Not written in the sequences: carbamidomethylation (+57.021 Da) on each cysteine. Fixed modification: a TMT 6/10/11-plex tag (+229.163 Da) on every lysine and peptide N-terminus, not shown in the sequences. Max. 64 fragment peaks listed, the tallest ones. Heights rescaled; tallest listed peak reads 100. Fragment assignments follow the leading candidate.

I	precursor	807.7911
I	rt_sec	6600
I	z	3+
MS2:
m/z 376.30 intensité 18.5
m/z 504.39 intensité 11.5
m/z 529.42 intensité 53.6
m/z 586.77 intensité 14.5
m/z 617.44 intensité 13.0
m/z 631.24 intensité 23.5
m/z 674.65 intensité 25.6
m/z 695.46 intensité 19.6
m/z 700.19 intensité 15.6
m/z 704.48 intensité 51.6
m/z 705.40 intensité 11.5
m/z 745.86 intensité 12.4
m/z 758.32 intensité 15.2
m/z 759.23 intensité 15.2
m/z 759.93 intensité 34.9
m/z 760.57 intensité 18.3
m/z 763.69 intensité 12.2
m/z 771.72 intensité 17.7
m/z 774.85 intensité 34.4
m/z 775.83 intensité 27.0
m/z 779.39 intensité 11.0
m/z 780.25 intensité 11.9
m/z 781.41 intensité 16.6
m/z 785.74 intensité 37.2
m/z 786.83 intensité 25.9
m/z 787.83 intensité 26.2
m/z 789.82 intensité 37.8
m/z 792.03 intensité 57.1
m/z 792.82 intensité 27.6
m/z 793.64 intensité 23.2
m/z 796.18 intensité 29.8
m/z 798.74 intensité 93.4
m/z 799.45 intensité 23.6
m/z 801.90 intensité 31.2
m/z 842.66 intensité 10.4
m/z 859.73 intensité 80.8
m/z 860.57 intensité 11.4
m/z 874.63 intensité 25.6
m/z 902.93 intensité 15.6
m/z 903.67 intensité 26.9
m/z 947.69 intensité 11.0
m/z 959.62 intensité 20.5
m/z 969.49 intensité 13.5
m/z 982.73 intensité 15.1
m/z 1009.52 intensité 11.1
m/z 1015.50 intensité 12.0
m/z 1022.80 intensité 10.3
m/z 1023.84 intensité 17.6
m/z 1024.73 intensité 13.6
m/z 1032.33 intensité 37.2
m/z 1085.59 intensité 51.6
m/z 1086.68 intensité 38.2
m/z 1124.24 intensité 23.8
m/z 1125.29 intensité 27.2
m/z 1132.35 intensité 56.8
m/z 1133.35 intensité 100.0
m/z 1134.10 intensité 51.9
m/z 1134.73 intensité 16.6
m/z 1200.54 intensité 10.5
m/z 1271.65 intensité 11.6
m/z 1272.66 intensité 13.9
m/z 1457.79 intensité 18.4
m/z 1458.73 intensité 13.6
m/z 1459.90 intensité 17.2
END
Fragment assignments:
  376.30 y1 +K
  504.39 y2 +Q
  617.44 y3 +L
  674.65 y4 +G
  903.67 y6 +TQ
  859.73 y11²⁺
  982.73 y13²⁺ +MD
  1032.33 y14²⁺ +V
  704.48 b4
  695.46 b8²⁺
  874.63 b11²⁺ +ETQ
  959.62 b13²⁺ +GL
  1023.84 b14²⁺ +Q
  759.93 b9²⁺ or y9²⁺
  801.90 parent-H2O³⁺
  705.40 b4+i
Interpretation: EVMDSLKQETQGLQK - 0.99
Calculated monoisotopic mass: 2420.3553 Da | Mass error: -1.6 ppm | Bond coverage: 9 of 14 | Protein match: Structural maintenance of chromosomes protein 4 (SMC4, Q9NTJ3) | Residues: 462-476 | Measured neutral mass: 2420.351 Da | Residues the ladder does not order: M3-D4, S5-Q8, T10-Q11

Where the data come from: Taxonomy: Homo sapiens. The peptides result from digestion with trypsin. Mass spectrometer: Orbitrap Fusion Lumos. Fragmentation method: CID. Expect fragment mass errors of up to 0.5 m/z.